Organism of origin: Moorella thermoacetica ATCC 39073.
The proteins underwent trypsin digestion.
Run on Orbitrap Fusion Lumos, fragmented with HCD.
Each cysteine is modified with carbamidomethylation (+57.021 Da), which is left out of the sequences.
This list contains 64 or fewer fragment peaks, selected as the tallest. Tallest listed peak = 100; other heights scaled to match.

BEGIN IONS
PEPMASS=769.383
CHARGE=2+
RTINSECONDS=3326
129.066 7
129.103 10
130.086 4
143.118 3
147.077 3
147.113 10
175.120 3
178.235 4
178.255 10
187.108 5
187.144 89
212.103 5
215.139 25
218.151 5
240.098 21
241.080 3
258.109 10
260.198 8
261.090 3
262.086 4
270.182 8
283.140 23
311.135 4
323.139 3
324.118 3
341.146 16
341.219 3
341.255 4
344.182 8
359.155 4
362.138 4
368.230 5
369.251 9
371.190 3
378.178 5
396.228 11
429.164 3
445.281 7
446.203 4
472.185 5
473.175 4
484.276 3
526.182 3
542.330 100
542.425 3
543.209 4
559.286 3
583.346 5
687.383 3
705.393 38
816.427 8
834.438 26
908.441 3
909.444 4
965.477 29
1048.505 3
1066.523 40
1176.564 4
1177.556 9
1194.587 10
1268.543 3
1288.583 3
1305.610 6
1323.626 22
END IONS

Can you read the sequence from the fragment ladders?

The precursor is at m/z 769.383, its charge is 2+, and its neutral mass is 1536.751 Da.

y series from the C-terminal end, starting value H2O + H+ (19.018):
y1 147.113: +128.095 = K
y2 260.198: +113.085 = L/I
y4 445.281: +185.083 = tentatively A + N, or G + Q, order unknown
y5 542.330: +97.049 = P
y6 705.393: +163.063 = Y
y7 834.438: +129.045 = E
y8 965.477: +131.039 = M
y9 1066.523: +101.046 = T
y10 1194.587: +128.064 = Q
y11 1323.626: +129.039 = E
Mass difference, last y ion to MH+: 214.13 = tentatively L/I + T, order unknown

Starting from a proton (1.007), the b series reads from the N-terminus:
b2 215.139: +214.132 = tentatively L/I + T, order unknown
b3 344.182: +129.043 = E

Together the steps give <214.132>EQTMEYP<185.083>LK, with each open stretch written as its mass. L is written for L/I.

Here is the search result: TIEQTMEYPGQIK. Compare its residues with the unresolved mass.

TI weighs 214.132, for the gap of 214.132.
GQ weighs 185.080, for the gap of 185.083.
Total: 1536.749 Da calculated, 1536.751 Da from the precursor.

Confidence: 99%
Interpreted peaks: 129.103 y1-H2O+; 130.086 y1-NH3+; 147.113 y1+; 187.144 a2+; 215.139 b2+; 240.098 EQ-H2O internal; 258.109 EQ internal; 260.198 y2+; 261.090 ME internal; 283.140 PGQ internal; 341.146 EQT-H2O internal; 344.182 b3+; 359.155 EQT internal; 362.138 TME internal; 445.281 y4+; 446.203 YPGQ internal; 542.330 y5+; 705.393 y6+; 816.427 y7-H2O+; 834.438 y7+; 965.477 y8+; 1066.523 y9+; 1176.564 y10-H2O+; 1177.556 y10-NH3+; 1194.587 y10+; 1305.610 y11-H2O+; 1323.626 y11+